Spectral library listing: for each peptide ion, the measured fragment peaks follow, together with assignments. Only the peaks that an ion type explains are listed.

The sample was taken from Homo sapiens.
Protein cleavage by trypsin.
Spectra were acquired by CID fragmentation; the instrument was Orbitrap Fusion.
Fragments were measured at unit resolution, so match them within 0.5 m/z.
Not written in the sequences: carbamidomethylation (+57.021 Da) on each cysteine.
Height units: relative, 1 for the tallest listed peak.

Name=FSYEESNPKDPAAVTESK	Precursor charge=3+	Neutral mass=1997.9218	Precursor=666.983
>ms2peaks
- Masse 882.87, Int. 1.00 [y16^2+]
- Masse 926.77, Int. 0.75 [y17^2+ or b17^2+]
- Masse 801.68, Int. 0.61 [y15^2+]
- Masse 737.14, Int. 0.41 [y14^2+]
- Masse 429.06, Int. 0.36 [b7^2+]
- Masse 589.10, Int. 0.35 [y16^3+]
- Masse 802.49, Int. 0.19 [y8]
- Masse 917.61, Int. 0.18 [y9 or y17-H2O^2+]
- Masse 571.99, Int. 0.17 [y11^2+]
- Masse 401.80, Int. 0.13 [y8^2+]
- Masse 634.33, Int. 0.10 [y6]
- Masse 235.14, Int. 0.09 [b2]
- Masse 656.20, Int. 0.07 [b5]
- Masse 599.47, Int. 0.06 [b10^2+]
- Masse 380.20, Int. 0.06 [b3-H2O]
- Masse 207.13, Int. 0.06 [a2]
- Masse 464.25, Int. 0.05 [y4]
- Masse 1197.52, Int. 0.05 [b10]
- Masse 709.92, Int. 0.05 [b13-H2O^2+]
- Masse 563.36, Int. 0.05 [y5]
- Masse 527.22, Int. 0.04 [b4]
- Masse 803.49, Int. 0.04 [y8 iso1]
- Masse 768.45, Int. 0.04 [b14^2+]
- Masse 635.36, Int. 0.03 [y6 iso1]
- Masse 857.33, Int. 0.03 [b7]
Reliability: 99%

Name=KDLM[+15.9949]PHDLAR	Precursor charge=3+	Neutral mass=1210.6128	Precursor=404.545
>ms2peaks
- Masse 398.97, Int. 1.00 [prec-H2O^3+]
- Masse 542.46, Int. 0.63 [y9^2+]
- Masse 484.89, Int. 0.14 [y8^2+]
- Masse 474.32, Int. 0.12 [y4]
- Masse 510.43, Int. 0.09 [b9-H2O^2+]
- Masse 354.89, Int. 0.09 [y6^2+]
- Masse 708.44, Int. 0.08 [y6]
- Masse 533.36, Int. 0.08 [y9-H2O^2+]
- Masse 504.33, Int. 0.04 [b4]
- Masse 357.39, Int. 0.03 [b3]
- Masse 709.37, Int. 0.03 [y6 iso1]
- Masse 329.27, Int. 0.02 [a3]
Reliability: 99%

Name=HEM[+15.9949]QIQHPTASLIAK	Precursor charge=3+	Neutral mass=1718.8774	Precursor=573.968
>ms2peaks
- Masse 460.49, Int. 1.00 [y9-H2O^2+ or b7^2+]
- Masse 542.15, Int. 0.83 [b4]
- Masse 800.51, Int. 0.81 [y8]
- Masse 787.56, Int. 0.56 [b14^2+]
- Masse 400.93, Int. 0.54 [y8^2+]
- Masse 686.48, Int. 0.52 [b12-H2O^2+ or y7-NH3]
- Masse 801.53, Int. 0.47 [y8 iso1]
- Masse 543.07, Int. 0.33 [b4 iso1]
Reliability: 99%

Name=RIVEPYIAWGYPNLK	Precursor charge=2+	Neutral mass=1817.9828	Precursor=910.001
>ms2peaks
- Masse 1348.77, Int. 1.00 [b11]
- Masse 471.38, Int. 0.90 [y4]
- Masse 1321.74, Int. 0.58 [y11]
- Masse 1128.68, Int. 0.47 [b9]
- Masse 942.59, Int. 0.42 [b8]
- Masse 1322.85, Int. 0.38 [y11 iso1]
- Masse 1129.72, Int. 0.36 [b9 iso1]
- Masse 877.61, Int. 0.35 [y7]
- Masse 943.60, Int. 0.30 [b8 iso1]
- Masse 498.35, Int. 0.30 [b4]
- Masse 691.40, Int. 0.28 [y6]
- Masse 472.29, Int. 0.24 [y4 iso1]
- Masse 948.61, Int. 0.24 [y8]
- Masse 454.28, Int. 0.21 [y4-NH3]
- Masse 878.59, Int. 0.20 [y7 iso1]
- Masse 1185.79, Int. 0.19 [b10]
- Masse 758.44, Int. 0.18 [b6]
Reliability: 99%

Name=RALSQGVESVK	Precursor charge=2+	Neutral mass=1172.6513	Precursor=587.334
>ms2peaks
- Masse 578.79, Int. 1.00 [prec-H2O^2+]
- Masse 841.50, Int. 0.37 [b8]
- Masse 1027.63, Int. 0.35 [b10]
- Masse 928.50, Int. 0.27 [b9]
- Masse 712.45, Int. 0.27 [b7]
- Masse 1028.63, Int. 0.21 [b10 iso1]
- Masse 333.27, Int. 0.18 [y3]
- Masse 842.53, Int. 0.16 [b8 iso1]
- Masse 613.39, Int. 0.14 [b6]
- Masse 561.34, Int. 0.13 [y5]
- Masse 929.47, Int. 0.12 [b9 iso1]
- Masse 713.45, Int. 0.11 [b7 iso1]
- Masse 910.48, Int. 0.10 [b9-H2O]
- Masse 462.36, Int. 0.10 [y4]
- Masse 618.33, Int. 0.08 [y6]
Reliability: 99%